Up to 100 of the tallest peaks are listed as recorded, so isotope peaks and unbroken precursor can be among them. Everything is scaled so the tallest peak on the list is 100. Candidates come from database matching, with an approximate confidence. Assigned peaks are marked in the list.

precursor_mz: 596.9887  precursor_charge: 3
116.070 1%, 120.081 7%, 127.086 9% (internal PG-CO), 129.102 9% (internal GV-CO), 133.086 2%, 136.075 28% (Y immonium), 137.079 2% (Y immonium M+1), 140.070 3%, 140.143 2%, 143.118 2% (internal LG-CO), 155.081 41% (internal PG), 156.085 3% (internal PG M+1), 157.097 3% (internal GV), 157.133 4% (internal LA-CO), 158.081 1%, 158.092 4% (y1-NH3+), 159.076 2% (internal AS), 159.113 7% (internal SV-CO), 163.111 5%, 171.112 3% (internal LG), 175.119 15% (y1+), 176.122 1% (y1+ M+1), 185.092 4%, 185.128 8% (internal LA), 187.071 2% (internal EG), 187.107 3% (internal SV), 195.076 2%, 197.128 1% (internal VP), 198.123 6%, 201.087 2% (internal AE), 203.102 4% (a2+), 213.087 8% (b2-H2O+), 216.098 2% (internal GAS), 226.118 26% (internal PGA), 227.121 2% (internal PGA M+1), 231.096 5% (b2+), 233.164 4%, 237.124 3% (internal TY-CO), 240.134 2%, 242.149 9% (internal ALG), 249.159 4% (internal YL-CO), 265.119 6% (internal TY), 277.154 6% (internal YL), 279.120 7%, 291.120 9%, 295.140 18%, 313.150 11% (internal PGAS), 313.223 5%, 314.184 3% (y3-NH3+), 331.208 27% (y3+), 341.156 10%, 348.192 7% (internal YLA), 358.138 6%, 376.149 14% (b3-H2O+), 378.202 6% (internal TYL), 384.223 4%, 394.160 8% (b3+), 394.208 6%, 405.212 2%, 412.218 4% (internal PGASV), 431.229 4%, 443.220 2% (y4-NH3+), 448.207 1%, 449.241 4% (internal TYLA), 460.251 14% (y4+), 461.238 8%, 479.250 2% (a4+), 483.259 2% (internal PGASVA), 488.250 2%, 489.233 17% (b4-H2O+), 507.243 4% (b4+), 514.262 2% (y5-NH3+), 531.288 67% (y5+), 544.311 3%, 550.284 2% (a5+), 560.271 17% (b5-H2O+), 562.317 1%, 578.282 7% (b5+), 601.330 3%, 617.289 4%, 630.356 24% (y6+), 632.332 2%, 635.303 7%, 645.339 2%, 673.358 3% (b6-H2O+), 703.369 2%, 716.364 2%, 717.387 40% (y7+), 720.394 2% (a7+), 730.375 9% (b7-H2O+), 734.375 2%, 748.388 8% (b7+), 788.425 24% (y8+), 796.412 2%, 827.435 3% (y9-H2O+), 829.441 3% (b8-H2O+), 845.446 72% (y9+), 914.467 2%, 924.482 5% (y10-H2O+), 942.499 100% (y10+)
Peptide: ETYLALGVPGASVAEGVR
Estimated confidence: 99%
Modifications: none | Molecular formula: C79H129N21O26 | Calculated mass: 1787.9418 Da | Matched intensity: 83% | Backbone bonds with an ion: 14 of 17 | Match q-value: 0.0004

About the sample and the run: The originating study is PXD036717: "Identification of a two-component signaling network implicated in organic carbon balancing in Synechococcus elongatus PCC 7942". The origin of the sample is Synechococcus elongatus PCC 7942 = FACHB-805. Experimental condition: strain: PCC 7942; material: cells; genotype: sucrose export strain (CscB-SPS); extract: streptavidin-enriched biotinylated proteins; comparison: ManS-APEX2 bait versus parent strain without fusion. The proteins had been digested by trypsin. MS/MS acquired on Q Exactive. Charge deconvolution was applied to those fragments whose charge was readable.